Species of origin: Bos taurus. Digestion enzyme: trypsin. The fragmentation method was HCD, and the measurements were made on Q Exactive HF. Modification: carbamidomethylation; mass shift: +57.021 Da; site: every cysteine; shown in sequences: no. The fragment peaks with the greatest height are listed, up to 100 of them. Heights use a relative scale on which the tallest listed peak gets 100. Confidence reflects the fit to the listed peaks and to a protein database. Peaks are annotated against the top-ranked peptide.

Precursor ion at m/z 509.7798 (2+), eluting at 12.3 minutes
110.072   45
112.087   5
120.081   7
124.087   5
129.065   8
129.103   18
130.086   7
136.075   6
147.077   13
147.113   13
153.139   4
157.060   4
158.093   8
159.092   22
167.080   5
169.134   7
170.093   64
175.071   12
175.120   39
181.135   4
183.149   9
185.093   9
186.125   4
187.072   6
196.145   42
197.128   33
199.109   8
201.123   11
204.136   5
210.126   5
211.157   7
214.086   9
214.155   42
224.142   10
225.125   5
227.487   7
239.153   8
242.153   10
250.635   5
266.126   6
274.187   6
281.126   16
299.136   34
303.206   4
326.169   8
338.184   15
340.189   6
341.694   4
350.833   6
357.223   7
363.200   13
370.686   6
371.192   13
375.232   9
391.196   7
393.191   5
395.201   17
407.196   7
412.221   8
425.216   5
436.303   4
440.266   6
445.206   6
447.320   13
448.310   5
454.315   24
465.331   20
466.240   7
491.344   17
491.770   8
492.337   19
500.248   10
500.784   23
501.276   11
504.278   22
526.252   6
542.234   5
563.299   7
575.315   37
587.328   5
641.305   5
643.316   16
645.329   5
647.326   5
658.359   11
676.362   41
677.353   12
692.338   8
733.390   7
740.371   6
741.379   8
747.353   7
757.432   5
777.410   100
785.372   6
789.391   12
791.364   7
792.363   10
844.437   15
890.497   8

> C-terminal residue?
Arginine (R)

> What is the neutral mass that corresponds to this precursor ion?
Neutral mass: 1017.545 Da; formula: (m/z − 1.00728) × 2.

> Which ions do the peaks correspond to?
- 175.120: y1 +R
- 274.187: y2 +V
- 375.232: y3 +T
- 504.278: y4 +E
- 575.315: y5 +A
- 676.362: y6 +T
- 777.410: y7 +T
- 890.497: y8 +I
- 242.153: b2 +QI
- 844.437: b8
- 158.093: y1-NH3
- 357.223: y3-H2O
- 658.359: y6-H2O
- 224.142: b2-H2O
- 225.125: b2-NH3
- 326.169: b3-NH3
- 214.155: a2
- 112.087: Imm-R-NH3

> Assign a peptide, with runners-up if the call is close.
1. QITTAETVR (99%)

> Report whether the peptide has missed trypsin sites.
It has none.

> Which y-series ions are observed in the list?
y1, y2, y3, y4, y5, y6, y7 and y8.

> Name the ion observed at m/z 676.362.
The ion at m/z 676.362 is y6, corresponding to the last 6 residues (TAETVR), charge 1+.